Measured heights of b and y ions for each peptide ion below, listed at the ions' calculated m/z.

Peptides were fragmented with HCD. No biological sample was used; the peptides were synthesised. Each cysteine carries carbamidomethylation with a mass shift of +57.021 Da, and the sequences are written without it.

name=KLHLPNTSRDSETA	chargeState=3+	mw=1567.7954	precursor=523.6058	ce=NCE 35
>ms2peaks
190.126 [1%] b3 2+
191.103 [74%] y2
242.186 [9%] b2
246.668 [2%] b4 2+
295.195 [4%] b5 2+
352.216 [6%] b6 2+
379.245 [39%] b3
402.740 [4%] b7 2+
446.256 [1%] b8 2+
492.329 [65%] b4
524.307 [15%] b9 2+
539.244 [9%] y10 2+
581.820 [7%] b10 2+
589.382 [1%] b5
595.786 [1%] y11 2+
625.336 [14%] b11 2+
678.305 [4%] y6
689.857 [100%] b12 2+
703.425 [3%] b6
740.381 [19%] b13 2+
765.337 [11%] y7
866.385 [10%] y8
980.428 [6%] y9
1077.481 [5%] y10

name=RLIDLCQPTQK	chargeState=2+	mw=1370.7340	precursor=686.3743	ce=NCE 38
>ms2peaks
147.113 [18%] y1
270.192 [6%] b2
275.171 [10%] y2
306.197 [6%] b5 2+
376.219 [9%] y3
383.277 [12%] b3
386.213 [6%] b6 2+
473.272 [20%] y4
498.303 [100%] b4
611.388 [54%] b5
771.418 [53%] b6
899.477 [59%] b7
1097.577 [11%] b9
1225.636 [5%] b10

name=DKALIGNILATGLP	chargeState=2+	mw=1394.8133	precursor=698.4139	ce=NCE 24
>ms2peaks
116.071 [100%] y1
229.155 [8%] y2
244.129 [2%] b2
286.176 [3%] y3
315.166 [1%] b3
387.224 [3%] y4
413.245 [1%] b8 2+
428.250 [5%] b4
458.261 [3%] y5
469.787 [2%] b9 2+
505.306 [3%] b10 2+
541.334 [12%] b5
555.830 [5%] b11 2+
571.345 [2%] y6
584.340 [45%] b12 2+
598.356 [2%] b6
640.882 [21%] b13 2+
825.483 [7%] b8
855.493 [1%] y9
938.567 [8%] b9
968.578 [1%] y10
1009.604 [12%] b10
1110.652 [8%] b11
1167.673 [61%] b12
1280.757 [58%] b13

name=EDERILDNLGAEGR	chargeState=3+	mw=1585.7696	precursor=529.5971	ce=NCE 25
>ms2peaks
175.119 [1%] y1
181.095 [1%] y3 2+
216.614 [2%] y4 2+
232.140 [7%] y2
245.077 [1%] b2
245.124 [2%] y5 2+
301.666 [4%] y6 2+
322.156 [1%] b5 2+
358.688 [1%] y7 2+
361.183 [13%] y3
378.698 [1%] b6 2+
416.201 [1%] y8 2+
432.220 [16%] y4
436.211 [1%] b7 2+
472.743 [1%] y9 2+
489.242 [100%] y5
493.233 [10%] b8 2+
529.285 [26%] y10 2+
530.221 [1%] b4
549.775 [5%] b9 2+
578.286 [1%] b10 2+
602.326 [6%] y6
607.336 [1%] y11 2+
613.804 [1%] b11 2+
643.305 [2%] b5
671.857 [3%] y12 2+
716.369 [3%] y7
729.371 [1%] y13 2+
756.389 [2%] b6
831.396 [3%] y8
871.416 [4%] b7
944.480 [1%] y9
985.458 [18%] b8
1098.543 [1%] b9
1155.564 [1%] b10

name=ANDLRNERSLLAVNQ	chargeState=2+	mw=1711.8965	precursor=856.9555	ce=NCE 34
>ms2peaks
147.076 [10%] y1
186.087 [3%] b2
261.119 [18%] y2
301.114 [6%] b3
360.188 [2%] y3
414.198 [2%] b4
431.225 [2%] y4
485.247 [5%] b8 2+
528.763 [3%] b9 2+
570.299 [5%] b5
585.305 [3%] b10 2+
641.847 [8%] b11 2+
650.360 [3%] y11 2+
677.365 [12%] b12 2+
706.902 [100%] y12 2+
726.900 [9%] b13 2+
764.416 [4%] y13 2+
783.921 [16%] b14 2+
813.385 [6%] b7
821.437 [2%] y14 2+
900.526 [7%] y8
969.486 [1%] b8
1029.569 [2%] y9
1143.612 [5%] y10
1282.686 [1%] b11